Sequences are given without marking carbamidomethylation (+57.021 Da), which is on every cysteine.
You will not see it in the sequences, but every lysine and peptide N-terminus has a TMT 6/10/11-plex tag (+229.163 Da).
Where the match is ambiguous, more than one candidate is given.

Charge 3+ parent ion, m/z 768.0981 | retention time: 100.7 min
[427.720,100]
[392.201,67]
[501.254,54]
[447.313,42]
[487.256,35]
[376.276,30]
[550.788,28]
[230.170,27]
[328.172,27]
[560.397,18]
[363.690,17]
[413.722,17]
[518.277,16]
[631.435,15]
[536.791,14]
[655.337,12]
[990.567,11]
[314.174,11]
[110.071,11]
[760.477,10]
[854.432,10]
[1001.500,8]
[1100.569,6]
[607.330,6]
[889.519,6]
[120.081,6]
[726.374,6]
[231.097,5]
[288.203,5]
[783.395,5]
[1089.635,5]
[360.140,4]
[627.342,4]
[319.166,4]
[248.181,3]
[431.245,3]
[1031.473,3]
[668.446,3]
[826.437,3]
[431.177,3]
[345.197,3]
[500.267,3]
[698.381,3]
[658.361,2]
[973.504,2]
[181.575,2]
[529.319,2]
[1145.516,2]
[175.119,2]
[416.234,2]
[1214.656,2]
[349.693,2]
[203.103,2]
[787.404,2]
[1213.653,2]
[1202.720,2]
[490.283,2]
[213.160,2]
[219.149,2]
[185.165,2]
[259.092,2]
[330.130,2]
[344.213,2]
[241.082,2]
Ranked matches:
* NSSHAGAFVIVTEEAIAK (confidence 99%)
Mods: only the fixed ones | Formula: C97[13C]8H170N24[15N]2O31 | Mass error: -0.4 ppm | Share of listed intensity explained: 84% | From protein: Alanine--tRNA ligase, cytoplasmic (Aars1, Q8BGQ7) | Position in protein: 730-747 | Taxon: Mus musculus | Neutral mass: 2301.272 Da
Matched peaks: {"immonium H": 110.071, "immonium F": 120.081, "int. VI-28": 185.165, "int. TE-28": 203.103, "int. VI": 213.160, "tag ion": 230.170, "int. TE": 231.097, "int. EE-18": 241.082, "int. EE": 259.092, "b4-18(2+)": 319.166, "b4(2+)": 328.172, "int. EEA": 330.130, "b1": 344.213, "int. TEE": 360.140, "b5(2+)": 363.690, "y1": 376.276, "b6(2+)": 392.201, "b7(2+)": 427.720, "int. TEEA": 431.177, "b2": 431.245, "y2": 447.313, "a3": 490.283, "b3-18": 500.267, "b8(2+)": 501.254, "b3": 518.277, "b9(2+)": 550.788, "y3": 560.397, "b10(2+)": 607.330, "a4": 627.342, "y4": 631.435, "b4": 655.337, "b12-18(2+)": 698.381, "b5": 726.374, "y5": 760.477, "b6": 783.395, "a7": 826.437, "b7": 854.432, "y6": 889.519, "a8": 973.504, "y7": 990.567, "b8": 1001.500, "y8": 1089.635, "b9": 1100.569, "y9": 1202.720, "b10": 1213.653, "b10+i": 1214.656}

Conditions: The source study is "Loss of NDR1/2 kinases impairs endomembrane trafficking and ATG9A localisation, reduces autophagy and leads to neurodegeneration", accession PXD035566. Material from Mus musculus was analysed. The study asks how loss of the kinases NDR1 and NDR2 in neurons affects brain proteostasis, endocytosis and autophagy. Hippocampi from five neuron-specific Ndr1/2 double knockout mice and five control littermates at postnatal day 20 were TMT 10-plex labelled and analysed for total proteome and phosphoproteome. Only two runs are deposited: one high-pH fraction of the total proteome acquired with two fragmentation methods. Experimental condition: strain: C57BL/6J background; material: hippocampus; time: postnatal day 20; extract: total proteome (phospho-enrichment flow-through), high-pH reversed-phase fraction; tmt mix: 5 control and 5 Ndr1/2 double knockout hippocampi; fraction: high-pH fraction 4. Protease used: trypsin. Instrument = Orbitrap Eclipse; fragmentation = HCD.